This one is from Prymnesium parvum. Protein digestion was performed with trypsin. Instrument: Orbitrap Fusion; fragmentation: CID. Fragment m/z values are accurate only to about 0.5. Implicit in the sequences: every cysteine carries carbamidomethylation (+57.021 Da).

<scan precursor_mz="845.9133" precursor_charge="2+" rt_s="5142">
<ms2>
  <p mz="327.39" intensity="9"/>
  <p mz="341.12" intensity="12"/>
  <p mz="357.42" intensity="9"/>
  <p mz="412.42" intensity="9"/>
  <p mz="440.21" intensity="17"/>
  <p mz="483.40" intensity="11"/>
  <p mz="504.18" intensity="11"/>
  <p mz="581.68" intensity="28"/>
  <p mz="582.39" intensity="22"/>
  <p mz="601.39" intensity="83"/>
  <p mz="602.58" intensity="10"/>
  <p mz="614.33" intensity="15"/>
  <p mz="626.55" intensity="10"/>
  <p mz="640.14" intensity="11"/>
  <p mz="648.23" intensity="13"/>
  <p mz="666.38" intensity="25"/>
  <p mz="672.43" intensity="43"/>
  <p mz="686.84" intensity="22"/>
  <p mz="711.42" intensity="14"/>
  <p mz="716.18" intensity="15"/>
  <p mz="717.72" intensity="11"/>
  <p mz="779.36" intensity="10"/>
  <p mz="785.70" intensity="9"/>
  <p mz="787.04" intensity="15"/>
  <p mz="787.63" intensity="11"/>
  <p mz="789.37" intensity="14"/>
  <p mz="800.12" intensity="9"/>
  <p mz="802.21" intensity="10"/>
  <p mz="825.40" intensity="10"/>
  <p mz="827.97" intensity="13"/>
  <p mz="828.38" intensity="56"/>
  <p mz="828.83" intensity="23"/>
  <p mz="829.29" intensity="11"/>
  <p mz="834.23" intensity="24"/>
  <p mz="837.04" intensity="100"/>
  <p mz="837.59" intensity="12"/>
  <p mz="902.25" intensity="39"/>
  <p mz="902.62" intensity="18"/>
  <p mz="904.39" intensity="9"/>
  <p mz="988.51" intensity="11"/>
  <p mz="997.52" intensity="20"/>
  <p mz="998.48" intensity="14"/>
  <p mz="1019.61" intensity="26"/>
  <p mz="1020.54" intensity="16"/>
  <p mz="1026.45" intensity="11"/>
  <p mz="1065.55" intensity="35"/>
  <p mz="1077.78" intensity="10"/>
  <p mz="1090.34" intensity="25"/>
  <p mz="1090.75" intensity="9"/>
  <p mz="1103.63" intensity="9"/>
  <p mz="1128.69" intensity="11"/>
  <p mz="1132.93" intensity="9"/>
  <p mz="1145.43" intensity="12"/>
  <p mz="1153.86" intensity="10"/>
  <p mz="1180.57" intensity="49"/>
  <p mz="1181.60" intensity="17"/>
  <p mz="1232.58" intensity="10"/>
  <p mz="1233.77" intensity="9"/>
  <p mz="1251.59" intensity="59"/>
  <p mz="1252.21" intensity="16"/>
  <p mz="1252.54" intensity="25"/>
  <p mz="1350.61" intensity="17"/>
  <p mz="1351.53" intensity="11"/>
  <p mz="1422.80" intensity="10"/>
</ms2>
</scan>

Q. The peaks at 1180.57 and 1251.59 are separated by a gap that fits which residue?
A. Gap 71.02: alanine (A), residue mass 71.04.

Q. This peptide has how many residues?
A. The peptide is 16 residues long.

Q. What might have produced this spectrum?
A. {"VGLAVADYDDAPSLER": 0.99}

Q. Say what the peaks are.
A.
- 504.18: y4+
- 601.39: y5+
- 672.43: y6+
- 902.25: y8+
- 1065.55: y9+
- 1180.57: y10+
- 1251.59: y11+
- 1350.61: y12+
- 711.42: y13++
- 341.12: b4+
- 440.21: b5+
- 789.37: b8+
- 904.39: b9+
- 1019.61: b10+
- 1090.75: b11+
- 412.42: a5+
- 483.40: a6+
- 626.55: b7+ or y11++
- 787.63: y7+ or y15-H2O++
- 837.04: parent-H2O++
- 602.58: y5+ iso1
- 1020.54: b10+ iso1
- 1181.60: y10+ iso1
- 1351.53: y12+ iso1

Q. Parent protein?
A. Saccharopine dehydrogenase NADP binding domain-containing protein (AB1Y20_023489, A0AB34JEL1), residues 115 to 130.